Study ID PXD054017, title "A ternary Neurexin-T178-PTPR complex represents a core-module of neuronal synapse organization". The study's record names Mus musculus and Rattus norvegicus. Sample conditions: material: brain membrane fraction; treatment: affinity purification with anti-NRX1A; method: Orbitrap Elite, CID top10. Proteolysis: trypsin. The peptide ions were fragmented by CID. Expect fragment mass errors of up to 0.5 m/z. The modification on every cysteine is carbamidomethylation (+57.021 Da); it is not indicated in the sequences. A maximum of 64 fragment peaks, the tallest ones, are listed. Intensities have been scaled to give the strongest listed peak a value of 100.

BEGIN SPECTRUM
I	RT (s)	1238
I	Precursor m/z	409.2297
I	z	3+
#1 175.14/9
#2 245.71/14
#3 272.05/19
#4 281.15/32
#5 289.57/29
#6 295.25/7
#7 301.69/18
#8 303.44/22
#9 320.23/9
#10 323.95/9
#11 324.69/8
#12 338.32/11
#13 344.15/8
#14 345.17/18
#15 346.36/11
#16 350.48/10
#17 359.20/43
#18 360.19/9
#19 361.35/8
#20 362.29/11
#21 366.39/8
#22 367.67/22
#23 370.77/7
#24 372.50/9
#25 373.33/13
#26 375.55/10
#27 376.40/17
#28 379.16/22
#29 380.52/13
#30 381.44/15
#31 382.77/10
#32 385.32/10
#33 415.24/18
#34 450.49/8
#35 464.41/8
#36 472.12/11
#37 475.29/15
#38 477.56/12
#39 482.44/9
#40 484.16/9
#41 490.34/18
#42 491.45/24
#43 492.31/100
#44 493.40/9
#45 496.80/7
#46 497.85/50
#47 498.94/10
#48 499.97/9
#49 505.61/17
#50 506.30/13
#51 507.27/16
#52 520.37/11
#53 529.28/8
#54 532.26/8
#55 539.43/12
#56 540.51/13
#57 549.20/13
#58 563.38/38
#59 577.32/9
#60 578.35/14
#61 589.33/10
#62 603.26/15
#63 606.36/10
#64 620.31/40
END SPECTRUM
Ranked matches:
#1 KIHQVQGYPR [99%]
Modifications: none; Elemental formula: C55H88N18O14; Monoisotopic mass: 1224.6727 Da; Explained intensity: 24%; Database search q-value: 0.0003
Assigned peaks: y1 (175.14); y2 (272.05); b6++ (367.67); b3 (379.16); y4 (492.31); y4 iso1 (493.40); b4 (507.27); b5 (606.36); y5 (620.31)